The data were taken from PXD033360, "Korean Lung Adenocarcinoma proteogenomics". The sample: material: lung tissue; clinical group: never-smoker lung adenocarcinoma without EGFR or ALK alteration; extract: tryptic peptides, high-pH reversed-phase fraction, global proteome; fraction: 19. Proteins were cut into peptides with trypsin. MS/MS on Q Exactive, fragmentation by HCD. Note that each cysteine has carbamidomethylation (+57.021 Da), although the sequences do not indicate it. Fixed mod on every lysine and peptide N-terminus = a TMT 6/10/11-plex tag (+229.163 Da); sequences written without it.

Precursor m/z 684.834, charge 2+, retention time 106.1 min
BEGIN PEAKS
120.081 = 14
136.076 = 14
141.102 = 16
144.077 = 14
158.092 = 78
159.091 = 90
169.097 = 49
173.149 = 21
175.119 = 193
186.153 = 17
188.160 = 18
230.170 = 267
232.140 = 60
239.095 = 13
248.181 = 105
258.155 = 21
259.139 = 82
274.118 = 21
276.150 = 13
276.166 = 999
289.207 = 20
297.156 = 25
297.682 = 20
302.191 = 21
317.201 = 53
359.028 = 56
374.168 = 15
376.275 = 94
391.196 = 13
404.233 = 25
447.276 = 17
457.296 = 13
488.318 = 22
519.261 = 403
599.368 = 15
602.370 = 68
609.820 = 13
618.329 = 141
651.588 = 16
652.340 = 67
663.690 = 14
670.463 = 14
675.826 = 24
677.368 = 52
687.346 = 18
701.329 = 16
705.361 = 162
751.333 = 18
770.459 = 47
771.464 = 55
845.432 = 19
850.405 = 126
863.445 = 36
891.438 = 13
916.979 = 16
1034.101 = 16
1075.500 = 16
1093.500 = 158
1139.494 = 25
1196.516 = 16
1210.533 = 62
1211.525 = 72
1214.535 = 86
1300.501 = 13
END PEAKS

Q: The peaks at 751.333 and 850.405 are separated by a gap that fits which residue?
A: With a residue mass of 99.068, valine (V) matches the gap of 99.072.

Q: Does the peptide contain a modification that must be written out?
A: Negative.

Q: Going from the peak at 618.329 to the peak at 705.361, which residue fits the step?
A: The two peaks differ by 87.032; this matches serine (S), residue mass 87.032.

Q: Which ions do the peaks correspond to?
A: 175.119 = y1 +R | 276.166 = y2 +T | 391.196 = y3 +D | 751.333 = y6 +SWS | 850.405 = y7 +V | 317.201 = b1 +S | 404.233 = b2 +S | 519.261 = b3 +D | 618.329 = b4 +V | 705.361 = b5 +S | 891.438 = b6 +W | 1093.500 = b8 +SD | 158.092 = y1-NH3 | 258.155 = y2-H2O | 259.139 = y2-NH3 | 374.168 = y3-NH3 | 687.346 = b5-H2O | 289.207 = a1 | 677.368 = a5 | 863.445 = a6 | 675.826 = p-H2O^2+ | 274.118 = internal SW | 159.091 = imm. W | 230.170 = tag ion

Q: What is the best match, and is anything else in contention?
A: {"SSDVSWSDTR": "firm, 99%"}

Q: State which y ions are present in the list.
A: y1, y2, y3, y6 and y7.

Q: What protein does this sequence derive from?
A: Transcription elongation regulator 1 (TCERG1, O14776), residues 913 to 922.

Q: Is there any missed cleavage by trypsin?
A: No missed cleavages.

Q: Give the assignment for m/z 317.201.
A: The signal at m/z 317.201 is annotated b1: the first residue (S), charge 1+.